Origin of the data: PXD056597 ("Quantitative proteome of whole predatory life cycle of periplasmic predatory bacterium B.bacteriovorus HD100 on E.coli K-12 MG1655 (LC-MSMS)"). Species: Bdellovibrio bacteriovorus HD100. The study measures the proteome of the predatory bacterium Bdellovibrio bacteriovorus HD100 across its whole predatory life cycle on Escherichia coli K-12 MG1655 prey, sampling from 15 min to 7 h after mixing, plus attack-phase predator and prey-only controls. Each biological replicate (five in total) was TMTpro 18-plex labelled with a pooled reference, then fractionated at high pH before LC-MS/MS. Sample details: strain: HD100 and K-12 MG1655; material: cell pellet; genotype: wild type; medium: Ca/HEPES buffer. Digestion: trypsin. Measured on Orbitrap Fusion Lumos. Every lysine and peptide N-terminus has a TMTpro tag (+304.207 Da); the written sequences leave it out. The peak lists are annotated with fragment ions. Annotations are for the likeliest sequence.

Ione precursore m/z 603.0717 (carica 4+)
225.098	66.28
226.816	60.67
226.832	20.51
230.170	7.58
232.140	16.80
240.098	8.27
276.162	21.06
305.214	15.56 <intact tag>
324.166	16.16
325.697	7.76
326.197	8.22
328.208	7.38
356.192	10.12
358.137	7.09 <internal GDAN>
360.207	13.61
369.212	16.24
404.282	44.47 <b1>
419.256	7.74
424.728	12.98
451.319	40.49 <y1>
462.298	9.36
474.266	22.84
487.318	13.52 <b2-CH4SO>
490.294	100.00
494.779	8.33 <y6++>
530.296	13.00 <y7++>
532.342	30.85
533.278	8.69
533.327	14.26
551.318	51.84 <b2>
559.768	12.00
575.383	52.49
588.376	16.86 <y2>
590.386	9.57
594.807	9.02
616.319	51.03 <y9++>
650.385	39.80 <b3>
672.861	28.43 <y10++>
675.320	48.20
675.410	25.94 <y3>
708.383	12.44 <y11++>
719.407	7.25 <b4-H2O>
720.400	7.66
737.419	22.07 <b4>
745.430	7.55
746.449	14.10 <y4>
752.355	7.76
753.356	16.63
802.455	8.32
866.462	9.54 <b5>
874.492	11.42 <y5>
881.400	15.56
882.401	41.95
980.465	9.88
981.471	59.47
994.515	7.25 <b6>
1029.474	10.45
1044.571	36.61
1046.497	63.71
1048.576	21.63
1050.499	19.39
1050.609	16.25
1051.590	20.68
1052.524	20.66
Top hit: VM[Oxidation]VSEQALGDANQASHK - very strong
PTMs: oxidation on M2; Elemental formula: C89[13C]14H171N25[15N]4O34S; Calculated monoisotopic mass: 2408.2615 Da; Precursor mass error: -1.6 ppm; Share of listed intensity explained: 31%; Bonds covered: 15 of 16; Observed mass: 2408.258 Da; Residues whose order the peaks leave open: G9-D10